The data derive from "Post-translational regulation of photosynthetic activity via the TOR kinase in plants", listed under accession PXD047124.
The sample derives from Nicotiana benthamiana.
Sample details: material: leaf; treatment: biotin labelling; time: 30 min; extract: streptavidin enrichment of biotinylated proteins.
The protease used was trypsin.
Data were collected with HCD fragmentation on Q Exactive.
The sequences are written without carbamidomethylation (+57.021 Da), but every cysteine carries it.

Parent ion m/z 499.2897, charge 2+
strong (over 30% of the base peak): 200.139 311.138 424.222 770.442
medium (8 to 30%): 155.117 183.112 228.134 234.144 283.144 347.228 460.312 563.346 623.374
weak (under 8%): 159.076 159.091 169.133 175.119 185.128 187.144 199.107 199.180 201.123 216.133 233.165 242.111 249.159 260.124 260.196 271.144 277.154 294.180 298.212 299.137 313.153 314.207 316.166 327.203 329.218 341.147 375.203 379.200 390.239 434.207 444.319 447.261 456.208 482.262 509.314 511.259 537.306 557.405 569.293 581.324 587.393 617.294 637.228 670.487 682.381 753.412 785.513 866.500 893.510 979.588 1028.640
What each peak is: a2 (200.139), y6 (770.442), internal FY (311.138), internal IFY (424.222), y2 (234.144), y5 (623.374), internal IS-H2O (183.112), y3 (347.228), b2 (228.134), y4 (460.312), internal FY-CO (283.144), internal YL (277.154), y2-H2O (216.133), internal IFYL (537.306), y7-NH3 (866.500), internal YL-CO (249.159), internal IS (201.123), y6-NH3 (753.412), b3 (375.203), internal YLI (390.239), internal LIS (314.207), y3-H2O (329.218)
Match: NIFYLISK, 0.99
Explained intensity: 75%
Bond coverage: 5 of 7
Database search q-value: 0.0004
Source protein: H(+)-transporting two-sector ATPase (orfB, A0A172ELT8)
Protein positions: 119-126
Observed mass: 996.565 Da
Apparently also in the isolation window: TGTIPDKDILALIK/3 at m/z 499.97, with b2 (159.076), b3 (260.124), y2 (260.196), y4 (444.319), y5 (557.405), y6 (670.487), y7 (785.513)